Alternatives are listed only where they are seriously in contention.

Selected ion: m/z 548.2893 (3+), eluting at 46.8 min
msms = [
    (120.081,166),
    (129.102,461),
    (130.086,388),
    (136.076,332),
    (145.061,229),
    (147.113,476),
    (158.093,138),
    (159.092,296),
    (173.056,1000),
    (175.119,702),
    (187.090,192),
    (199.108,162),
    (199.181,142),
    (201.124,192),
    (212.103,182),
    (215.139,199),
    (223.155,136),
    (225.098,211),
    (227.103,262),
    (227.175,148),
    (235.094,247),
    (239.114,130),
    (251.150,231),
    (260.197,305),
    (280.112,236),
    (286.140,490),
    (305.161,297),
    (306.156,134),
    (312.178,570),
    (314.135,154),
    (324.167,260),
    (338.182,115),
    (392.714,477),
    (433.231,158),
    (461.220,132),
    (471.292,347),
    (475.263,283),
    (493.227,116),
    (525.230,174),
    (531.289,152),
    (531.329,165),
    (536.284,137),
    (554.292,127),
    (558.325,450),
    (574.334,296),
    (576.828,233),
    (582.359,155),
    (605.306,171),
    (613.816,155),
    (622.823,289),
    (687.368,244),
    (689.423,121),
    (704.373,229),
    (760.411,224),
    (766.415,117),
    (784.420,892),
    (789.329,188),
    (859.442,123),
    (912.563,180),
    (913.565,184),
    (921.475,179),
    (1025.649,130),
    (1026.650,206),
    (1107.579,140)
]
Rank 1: [+43.0058]-ELLHSVHPESPNLK (prob. 99%)
Precursor error: -0.9 ppm | Explained intensity: 60% | Protein's organism: Homo sapiens | Neutral mass: 1641.846 Da
Ion assignments:
147.113	y1
260.197	y2
471.292	y4
558.325	y5
687.368	y6
784.420	y7
392.714	y7^2
921.475	y8
1107.579	y10
554.292	y10^2
622.823	y11^2
173.056	b1
286.140	b2
536.284	b4
859.442	b7
129.102	y1-H2O
130.086	y1-NH3
766.415	y7-H2O
613.816	y11-H2O^2
605.306	b5-H2O
704.373	b6-H2O
145.061	a1
199.108	internal PE-CO
199.181	internal LL-CO
212.103	internal PN
223.155	internal LH-CO
225.098	internal HS
227.103	internal PE
227.175	internal LL
251.150	internal LH
306.156	internal HSV-H2O
314.135	internal PES
324.167	internal HSV
338.182	internal LHS
525.230	internal PESPN

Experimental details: Origin (species): Homo sapiens. Protein cleavage by trypsin. Which fragmentation method? HCD.